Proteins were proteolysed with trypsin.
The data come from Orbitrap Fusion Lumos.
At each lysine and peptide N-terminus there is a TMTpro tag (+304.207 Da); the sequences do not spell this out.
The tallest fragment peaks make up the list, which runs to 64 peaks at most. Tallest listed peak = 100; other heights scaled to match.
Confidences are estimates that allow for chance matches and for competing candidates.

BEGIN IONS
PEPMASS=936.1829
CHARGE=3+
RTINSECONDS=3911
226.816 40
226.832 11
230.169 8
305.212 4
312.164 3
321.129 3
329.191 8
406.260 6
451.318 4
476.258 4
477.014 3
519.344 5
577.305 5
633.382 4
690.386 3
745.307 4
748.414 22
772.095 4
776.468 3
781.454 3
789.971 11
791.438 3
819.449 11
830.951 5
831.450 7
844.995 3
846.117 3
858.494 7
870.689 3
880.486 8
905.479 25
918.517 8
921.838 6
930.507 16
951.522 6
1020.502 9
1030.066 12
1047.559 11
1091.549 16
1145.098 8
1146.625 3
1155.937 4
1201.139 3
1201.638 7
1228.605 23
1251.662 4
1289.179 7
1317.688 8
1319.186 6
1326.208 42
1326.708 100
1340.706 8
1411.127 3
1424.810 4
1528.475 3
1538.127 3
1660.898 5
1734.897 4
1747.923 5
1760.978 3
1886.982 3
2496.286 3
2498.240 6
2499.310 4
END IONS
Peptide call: TLNDAVEVKHADNTLTFGPR
P(correct): 99%
Mods: only the fixed ones | Molecular formula: C111[13C]14H202N30[15N]4O38 | Calculated monoisotopic mass: 2805.5270 Da | Precursor mass error: -0.1 ppm | Explained intensity: 45% | Observed mass: 2805.527 Da
Fragment assignments: 305.212 = cleaved tag; 312.164 = y3-NH3; 329.191 = y3; 406.260 = b1; 476.258 = y4; 519.344 = b2; 577.305 = y5; 633.382 = b3; 690.386 = y6; 748.414 = b4; 781.454 = b9-NH3 2+; 789.971 = b9 2+; 791.438 = y7; 819.449 = b5; 830.951 = y12 2+; 831.450 = y12 2+ isotope; 858.494 = b10 2+; 880.486 = y13 2+; 905.479 = y8; 918.517 = b6; 930.507 = p-NH3 3+; 951.522 = b12 2+; 1020.502 = y9; 1030.066 = y16 2+; 1047.559 = b7; 1091.549 = y10; 1146.625 = b8; 1201.139 = y19 2+; 1201.638 = y19 2+ isotope; 1228.605 = y11; 1660.898 = y12